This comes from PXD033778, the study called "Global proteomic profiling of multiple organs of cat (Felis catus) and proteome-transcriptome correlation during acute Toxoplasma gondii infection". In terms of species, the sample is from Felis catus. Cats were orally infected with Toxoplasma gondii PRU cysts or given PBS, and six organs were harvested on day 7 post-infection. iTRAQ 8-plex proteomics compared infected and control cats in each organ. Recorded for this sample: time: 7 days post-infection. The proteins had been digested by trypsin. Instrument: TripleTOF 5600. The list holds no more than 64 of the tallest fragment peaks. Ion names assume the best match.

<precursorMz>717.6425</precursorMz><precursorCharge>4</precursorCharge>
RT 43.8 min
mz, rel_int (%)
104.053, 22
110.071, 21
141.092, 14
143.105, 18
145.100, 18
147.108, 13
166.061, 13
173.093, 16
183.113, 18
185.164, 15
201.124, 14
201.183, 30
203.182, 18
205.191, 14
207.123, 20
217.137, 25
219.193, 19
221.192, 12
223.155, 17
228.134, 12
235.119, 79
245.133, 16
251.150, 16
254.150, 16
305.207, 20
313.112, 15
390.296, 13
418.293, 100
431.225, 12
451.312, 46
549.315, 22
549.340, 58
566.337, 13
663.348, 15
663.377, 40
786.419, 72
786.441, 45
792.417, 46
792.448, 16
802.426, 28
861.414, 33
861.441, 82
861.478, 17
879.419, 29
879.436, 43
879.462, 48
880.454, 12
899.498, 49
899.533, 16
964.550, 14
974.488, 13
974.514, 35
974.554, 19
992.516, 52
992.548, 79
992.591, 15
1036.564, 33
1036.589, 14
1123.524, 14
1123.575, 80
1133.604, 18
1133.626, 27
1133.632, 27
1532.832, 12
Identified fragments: {"y1 +K(itraq8)": 451.312, "y2 +D": 566.337, "y4 +GY": 786.419, "y5 +I": 899.498, "y6 +H": 1036.564, "y7 +P": 1133.626, "y11": 1532.832, "b1 +(itraq8)-L": 418.293, "b2 +M": 549.340, "b3 +N": 663.377, "b4 +E": 792.417, "b5 +S": 879.462, "b6 +L": 992.548, "b7 +M": 1123.575, "y2-NH3": 549.315, "b5-H2O": 861.441, "b6-H2O": 974.514, "a1": 390.296, "int SL-H2O": 183.113, "int SL": 201.124, "int PH-CO": 207.123, "int HI-CO": 223.155, "int LN": 228.134, "int PH": 235.119, "int HI": 251.150, "imm(M)": 104.053, "imm(H)": 110.071}
Leading candidate: (itraq8)-LMNESLMLVTALNPHIGYDK(itraq8)
Conf.: secure
Modified residues: an iTRAQ 8-plex tag on the N-terminus and an iTRAQ 8-plex tag on K20
Precursor error: -4.8 ppm
Share of listed intensity explained: 59%
Bond coverage: 14 of 19
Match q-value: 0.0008
Source protein: Fumarate hydratase, mitochondrial (FH, A0ABI7WHS5)
Location: 470-489
Taxon: Felis catus
Observed mass: 2866.541 Da